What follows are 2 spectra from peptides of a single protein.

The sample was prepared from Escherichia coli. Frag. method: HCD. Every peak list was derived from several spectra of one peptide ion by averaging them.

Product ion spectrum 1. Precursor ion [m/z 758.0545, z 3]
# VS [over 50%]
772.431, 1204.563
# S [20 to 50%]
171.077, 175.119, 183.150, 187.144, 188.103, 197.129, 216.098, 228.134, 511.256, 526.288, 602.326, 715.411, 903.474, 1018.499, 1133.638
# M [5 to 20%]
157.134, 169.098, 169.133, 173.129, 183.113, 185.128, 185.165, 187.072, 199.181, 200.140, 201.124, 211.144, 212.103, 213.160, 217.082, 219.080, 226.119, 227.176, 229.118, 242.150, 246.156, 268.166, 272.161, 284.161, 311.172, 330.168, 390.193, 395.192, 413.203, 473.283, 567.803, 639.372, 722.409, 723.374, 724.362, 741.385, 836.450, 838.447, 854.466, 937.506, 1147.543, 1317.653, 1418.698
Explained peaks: 175.119 -> y1+, 246.156 -> y2+, 473.283 -> y4+, 602.326 -> y5+, 715.411 -> y6+, 772.431 -> y7+, 903.474 -> y8+, 1018.499 -> y9+, 1147.543 -> y10+, 1204.563 -> y11+, 1317.653 -> y12+, 1418.698 -> y13+, 216.098 -> b2+, 741.385 -> b7+, 854.466 -> b8+, 395.192 -> b4-NH3+, 723.374 -> b7-H2O+, 836.450 -> b8-H2O+, 937.506 -> b9-H2O+, 188.103 -> a2+, 157.134 -> internal LA-CO, 169.133 -> internal PV-CO, 185.128 -> internal LA, 187.072 -> internal GE, 197.129 -> internal PV, 199.181 -> internal LI-CO, 200.140 -> internal NL-CO, 217.082 -> internal SE, 227.176 -> internal LI, 228.134 -> internal NL, 272.161 -> internal TLG, 284.161 -> internal PVS, 330.168 -> internal SEL, 413.203 -> internal PVSE, 526.288 -> internal PVSEL, 639.372 -> internal PVSELI
Putative peptide: NTPVSELITLGEN[Deamidated]MGLENLAR [very strong]

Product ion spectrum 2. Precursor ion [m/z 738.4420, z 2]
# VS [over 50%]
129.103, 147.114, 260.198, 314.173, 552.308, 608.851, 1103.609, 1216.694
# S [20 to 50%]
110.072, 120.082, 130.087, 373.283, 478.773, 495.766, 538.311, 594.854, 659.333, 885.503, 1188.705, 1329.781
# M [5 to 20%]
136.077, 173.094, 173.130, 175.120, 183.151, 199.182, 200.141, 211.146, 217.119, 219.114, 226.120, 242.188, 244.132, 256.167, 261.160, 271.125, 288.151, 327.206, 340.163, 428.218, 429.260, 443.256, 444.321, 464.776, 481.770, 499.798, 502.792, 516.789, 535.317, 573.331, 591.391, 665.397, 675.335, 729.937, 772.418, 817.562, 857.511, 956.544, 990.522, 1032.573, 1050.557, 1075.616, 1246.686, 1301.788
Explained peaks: 147.114 -> y1+, 260.198 -> y2+, 373.283 -> y3+, 444.321 -> y4+, 591.391 -> y5+, 817.562 -> y7+, 288.151 -> b2+, 659.333 -> b5+, 772.418 -> b6+, 885.503 -> b7+, 443.256 -> b7++, 1032.573 -> b8+, 516.789 -> b8++, 1103.609 -> b9+, 552.308 -> b9++, 1216.694 -> b10+, 608.851 -> b10++, 1329.781 -> b11+, 665.397 -> b11++, 129.103 -> y1-H2O+, 130.087 -> y1-NH3+, 242.188 -> y2-H2O+, 271.125 -> b2-NH3+, 857.511 -> a7+, 1075.616 -> a9+, 1188.705 -> a10+, 1301.788 -> a11+, 729.937 -> p-NH3++, 219.114 -> internal FA, 261.160 -> internal IF, 120.082 -> F immonium
Putative peptide: MRKQDIIFAILK [very strong]

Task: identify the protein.
Transcription termination factor Rho (rho, P0AG30).

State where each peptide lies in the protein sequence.
NTPVSELITLGENMGLENLAR (8-28), MRKQDIIFAILK (29-40).

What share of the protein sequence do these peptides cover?
33 of 419 residues, which is 8%.